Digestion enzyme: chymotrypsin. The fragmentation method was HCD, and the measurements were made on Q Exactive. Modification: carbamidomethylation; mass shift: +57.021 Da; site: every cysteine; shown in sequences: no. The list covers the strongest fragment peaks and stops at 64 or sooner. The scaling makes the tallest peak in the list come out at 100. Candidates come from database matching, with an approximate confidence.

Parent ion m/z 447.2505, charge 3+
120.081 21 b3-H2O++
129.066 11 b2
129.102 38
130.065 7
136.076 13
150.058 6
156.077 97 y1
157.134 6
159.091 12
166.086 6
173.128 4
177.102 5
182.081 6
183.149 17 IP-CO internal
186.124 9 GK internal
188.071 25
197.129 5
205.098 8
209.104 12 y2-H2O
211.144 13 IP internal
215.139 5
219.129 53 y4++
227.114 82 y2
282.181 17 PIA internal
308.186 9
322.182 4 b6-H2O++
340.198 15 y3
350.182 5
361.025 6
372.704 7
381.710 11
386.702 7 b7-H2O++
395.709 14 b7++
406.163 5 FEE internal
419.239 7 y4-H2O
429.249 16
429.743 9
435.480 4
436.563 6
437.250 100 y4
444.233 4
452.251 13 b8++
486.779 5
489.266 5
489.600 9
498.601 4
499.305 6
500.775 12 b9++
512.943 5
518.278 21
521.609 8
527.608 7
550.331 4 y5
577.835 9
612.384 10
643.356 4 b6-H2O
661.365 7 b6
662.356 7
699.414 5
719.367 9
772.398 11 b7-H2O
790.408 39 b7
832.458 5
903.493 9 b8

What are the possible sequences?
{"AGKKFEEIPIAH": 0.99}